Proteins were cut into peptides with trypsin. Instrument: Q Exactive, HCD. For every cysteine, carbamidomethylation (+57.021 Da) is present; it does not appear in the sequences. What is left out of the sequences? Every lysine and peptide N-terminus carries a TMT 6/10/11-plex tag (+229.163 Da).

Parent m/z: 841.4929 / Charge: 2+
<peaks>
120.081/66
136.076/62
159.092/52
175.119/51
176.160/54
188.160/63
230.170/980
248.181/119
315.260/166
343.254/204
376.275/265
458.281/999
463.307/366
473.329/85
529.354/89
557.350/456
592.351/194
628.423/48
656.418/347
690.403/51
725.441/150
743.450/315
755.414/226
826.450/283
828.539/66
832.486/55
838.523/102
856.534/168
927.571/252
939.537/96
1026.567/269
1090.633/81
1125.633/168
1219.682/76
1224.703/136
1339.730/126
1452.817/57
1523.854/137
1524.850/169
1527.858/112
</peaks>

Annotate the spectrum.
376.275 y1 +K
463.307 y2 +S
592.351 y3 +E
755.414 y4 +Y
826.450 y5 +A
939.537 y6 +L
1026.567 y7 +S
1125.633 y8 +V
1224.703 y9 +V
1339.730 y10 +D
343.254 b1 +L
458.281 b2 +D
557.350 b3 +V
656.418 b4 +V
743.450 b5 +S
856.534 b6 +L
927.571 b7 +A
1090.633 b8 +Y
1219.682 b9 +E
725.441 b5-18
838.523 b6-18
315.260 a1
529.354 a3
628.423 a4
828.539 a6
832.486 precursor-18(2+)
136.076 imm. Y
230.170 intact tag

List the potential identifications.
LDVVSLAYESK
Estimated confidence: 99%

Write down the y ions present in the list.
y1, y2, y3, y4, y5, y6, y7, y8, y9 and y10.

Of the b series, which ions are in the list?
b1, b2, b3, b4, b5, b6, b7, b8 and b9.